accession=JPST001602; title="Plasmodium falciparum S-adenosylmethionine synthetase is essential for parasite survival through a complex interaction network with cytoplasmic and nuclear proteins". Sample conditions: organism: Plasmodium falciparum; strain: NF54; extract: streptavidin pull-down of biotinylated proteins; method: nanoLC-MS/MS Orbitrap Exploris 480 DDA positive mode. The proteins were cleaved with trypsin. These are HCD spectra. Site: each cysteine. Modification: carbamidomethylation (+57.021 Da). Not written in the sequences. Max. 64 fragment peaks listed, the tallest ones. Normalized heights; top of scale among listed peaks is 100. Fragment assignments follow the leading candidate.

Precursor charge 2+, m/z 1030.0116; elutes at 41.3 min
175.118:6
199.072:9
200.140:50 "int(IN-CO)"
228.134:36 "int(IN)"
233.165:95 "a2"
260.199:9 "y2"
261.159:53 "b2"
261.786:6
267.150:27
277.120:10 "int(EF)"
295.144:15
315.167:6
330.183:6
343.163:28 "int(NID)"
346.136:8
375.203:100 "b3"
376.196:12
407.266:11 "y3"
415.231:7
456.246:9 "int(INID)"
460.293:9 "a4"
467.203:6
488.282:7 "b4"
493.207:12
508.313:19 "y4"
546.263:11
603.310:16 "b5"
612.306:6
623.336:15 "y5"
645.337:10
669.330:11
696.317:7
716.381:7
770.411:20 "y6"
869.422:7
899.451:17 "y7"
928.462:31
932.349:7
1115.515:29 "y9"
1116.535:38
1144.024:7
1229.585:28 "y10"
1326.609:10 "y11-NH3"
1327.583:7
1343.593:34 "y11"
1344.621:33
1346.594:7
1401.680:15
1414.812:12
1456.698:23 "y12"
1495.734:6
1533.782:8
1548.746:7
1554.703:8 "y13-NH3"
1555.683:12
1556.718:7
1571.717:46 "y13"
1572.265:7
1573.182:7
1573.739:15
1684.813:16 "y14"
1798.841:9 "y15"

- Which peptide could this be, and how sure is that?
  FINIDLNNSEEFDTFLK, very high, 99%

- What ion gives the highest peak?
  The peak at m/z 375.203 is the ion b3, which here means the first 3 residues (FIN), charge 1+.

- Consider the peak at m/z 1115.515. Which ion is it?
  m/z 1115.515, ion y9, the last 9 residues (SEEFDTFLK), charge 1+.

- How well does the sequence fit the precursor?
  We calculate m/z 1030.0046, so the error is +6.8 ppm.

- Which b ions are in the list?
  b2, b3, b4 and b5.